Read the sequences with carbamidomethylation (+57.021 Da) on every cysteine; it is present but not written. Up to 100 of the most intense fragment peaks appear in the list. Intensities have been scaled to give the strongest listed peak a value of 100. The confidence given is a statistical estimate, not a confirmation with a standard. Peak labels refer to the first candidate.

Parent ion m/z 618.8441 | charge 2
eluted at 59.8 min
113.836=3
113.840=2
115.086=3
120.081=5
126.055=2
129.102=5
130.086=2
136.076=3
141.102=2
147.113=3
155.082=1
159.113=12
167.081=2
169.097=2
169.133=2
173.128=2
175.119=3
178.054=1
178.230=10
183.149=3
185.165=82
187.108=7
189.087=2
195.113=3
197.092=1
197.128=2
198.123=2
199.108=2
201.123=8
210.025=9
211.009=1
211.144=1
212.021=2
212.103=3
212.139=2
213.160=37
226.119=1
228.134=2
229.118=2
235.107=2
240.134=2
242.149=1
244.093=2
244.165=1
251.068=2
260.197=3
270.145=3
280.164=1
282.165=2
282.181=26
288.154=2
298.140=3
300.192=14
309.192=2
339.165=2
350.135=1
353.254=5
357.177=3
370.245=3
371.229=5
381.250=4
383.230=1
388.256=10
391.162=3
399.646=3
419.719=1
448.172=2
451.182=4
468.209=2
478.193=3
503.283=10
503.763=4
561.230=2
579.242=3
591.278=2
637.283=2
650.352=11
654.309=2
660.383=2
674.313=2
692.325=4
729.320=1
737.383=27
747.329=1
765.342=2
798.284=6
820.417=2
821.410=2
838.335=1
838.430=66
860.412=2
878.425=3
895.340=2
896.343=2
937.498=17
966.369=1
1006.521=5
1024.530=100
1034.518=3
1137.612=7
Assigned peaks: 120.081 imm F | 129.102 y_1-H2O | 130.086 y_1-NH3 | 147.113 y_1 | 159.113 int. SV-CO | 169.097 int. SV-H2O | 173.128 int. LS-CO | 185.165 a_2 | 187.108 int. SV | 189.087 int. TS | 201.123 int. LS | 213.160 b_2 | 235.107 int. SF | 242.149 int. QL | 244.093 int. DQ | 260.197 y_2 | 270.145 int. SVT-H2O | 282.181 b_3-H2O | 288.154 int. SVT | 300.192 b_3 | 350.135 int. SFD | 357.177 int. DQL | 370.245 y_3-H2O | 371.229 y_3-NH3 | 381.250 b_4-H2O | 388.256 y_3 | 391.162 int. FDQ | 419.719 y_7^2+ | 451.182 int. TSFD | 478.193 int. SFDQ | 503.283 y_4 | 503.763 y_9-H2O^2+ | 650.352 y_5 | 737.383 y_6 | 820.417 y_7-H2O | 821.410 y_7-NH3 | 838.430 y_7 | 937.498 y_8 | 1006.521 y_9-H2O | 1024.530 y_9 | 1137.612 y_10
Best hit: VLSVTSFDQLK - 99%
PTMs: none
Molecular formula: C56H93N13O18
Monoisotopic mass: 1235.6762 Da
Explained intensity: 78%
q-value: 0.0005
Precursor neutral mass: 1235.674 Da
Residues whose order the peaks leave open: none

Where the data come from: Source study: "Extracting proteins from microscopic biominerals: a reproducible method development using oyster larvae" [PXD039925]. Species of origin: Magallana hongkongensis. Experimental condition: material: larval shell; time: larva. Cleavage enzyme: trypsin. The measurements used Orbitrap Fusion Lumos as the mass spectrometer and HCD for fragmentation.